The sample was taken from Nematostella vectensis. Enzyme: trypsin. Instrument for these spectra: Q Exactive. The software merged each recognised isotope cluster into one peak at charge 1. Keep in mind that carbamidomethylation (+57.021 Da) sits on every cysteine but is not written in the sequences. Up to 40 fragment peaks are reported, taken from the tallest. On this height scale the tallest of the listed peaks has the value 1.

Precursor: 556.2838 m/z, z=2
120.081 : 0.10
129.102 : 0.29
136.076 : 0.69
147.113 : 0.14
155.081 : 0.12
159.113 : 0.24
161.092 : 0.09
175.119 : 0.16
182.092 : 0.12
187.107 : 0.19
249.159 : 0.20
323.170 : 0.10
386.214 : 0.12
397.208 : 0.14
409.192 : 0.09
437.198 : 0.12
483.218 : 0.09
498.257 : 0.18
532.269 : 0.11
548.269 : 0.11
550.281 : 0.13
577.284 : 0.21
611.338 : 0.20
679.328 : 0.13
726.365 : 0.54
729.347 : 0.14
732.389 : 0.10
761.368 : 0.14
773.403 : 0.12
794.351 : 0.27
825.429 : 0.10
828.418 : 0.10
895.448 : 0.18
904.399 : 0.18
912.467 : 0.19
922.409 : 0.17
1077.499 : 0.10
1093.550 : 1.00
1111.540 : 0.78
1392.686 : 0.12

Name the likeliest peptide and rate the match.
QASVDLTSYK (0.99)

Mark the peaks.
y_1-H2O at 129.10, imm Y at 136.08, y_1 at 147.11, b_2-H2O at 182.09, y_3 at 397.21, b_5-H2O at 483.22, y_4 at 498.26, y_5 at 611.34, y_6 at 726.37, y_7 at 825.43, y_8 at 912.47